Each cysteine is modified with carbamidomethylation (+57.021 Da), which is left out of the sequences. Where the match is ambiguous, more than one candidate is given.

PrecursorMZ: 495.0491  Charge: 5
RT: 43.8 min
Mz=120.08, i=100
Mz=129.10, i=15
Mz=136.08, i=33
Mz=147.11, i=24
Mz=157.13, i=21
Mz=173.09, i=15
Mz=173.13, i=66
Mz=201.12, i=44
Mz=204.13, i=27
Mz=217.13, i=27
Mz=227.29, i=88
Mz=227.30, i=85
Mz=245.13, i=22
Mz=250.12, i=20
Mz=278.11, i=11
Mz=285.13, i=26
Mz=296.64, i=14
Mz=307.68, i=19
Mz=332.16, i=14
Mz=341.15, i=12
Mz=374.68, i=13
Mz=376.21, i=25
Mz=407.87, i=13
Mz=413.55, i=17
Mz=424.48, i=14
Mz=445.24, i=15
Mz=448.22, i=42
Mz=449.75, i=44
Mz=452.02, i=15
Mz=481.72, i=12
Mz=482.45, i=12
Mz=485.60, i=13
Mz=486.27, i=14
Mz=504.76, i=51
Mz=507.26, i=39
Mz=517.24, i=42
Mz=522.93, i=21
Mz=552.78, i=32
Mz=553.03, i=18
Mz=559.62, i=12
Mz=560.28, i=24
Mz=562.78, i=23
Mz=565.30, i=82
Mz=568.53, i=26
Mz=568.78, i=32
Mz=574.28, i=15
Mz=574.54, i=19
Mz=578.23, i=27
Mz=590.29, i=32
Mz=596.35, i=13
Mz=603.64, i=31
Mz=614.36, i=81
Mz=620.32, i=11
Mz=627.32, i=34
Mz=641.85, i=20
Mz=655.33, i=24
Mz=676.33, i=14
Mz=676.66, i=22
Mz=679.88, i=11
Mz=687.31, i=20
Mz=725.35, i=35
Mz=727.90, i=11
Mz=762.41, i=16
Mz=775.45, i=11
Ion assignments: 147.11 is y1+ +K | 614.36 is y5+ | 307.68 is y5++ | 376.21 is y6++ +H | 449.75 is y7++ +F | 507.26 is y8++ +D | 413.55 is y10+++ +PQ | 655.33 is y11++ +A | 565.30 is y14+++ +IRD | 603.64 is y15+++ +D | 627.32 is y16+++ +A | 676.33 is y17+++ +M(ox) | 725.35 is y18+++ +F | 201.12 is b2+ +LS | 445.24 is b4+ +PF | 129.10 is y1-H2O+ | 596.35 is y5-H2O+ | 562.78 is y9-NH3++ | 173.13 is a2+ | 217.13 is internal-PF-CO | 245.13 is internal-PF | 285.13 is internal-FH | 332.16 is internal-SPF | 341.15 is internal-PQD | 578.23 is internal-PFM(ox)AD | 120.08 is F immonium | 676.66 is y17+++ isotope
Suggested sequence: LSPFM(ox)ADIRDAPQDFHPDRVK, probability 99%
PTMs: oxidation on M5
Theoretical neutral mass: 2470.2063 Da
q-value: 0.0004
Source protein: Filamin-A (FLNA, P21333)
Protein positions: 656-676
Organism: Homo sapiens
Measured neutral mass: 2470.209 Da

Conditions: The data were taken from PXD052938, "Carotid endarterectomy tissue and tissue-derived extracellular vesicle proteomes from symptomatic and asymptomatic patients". Organism: Homo sapiens. Digestion: trypsin. Recorded with HCD fragmentation (instrument: Orbitrap Exploris 480).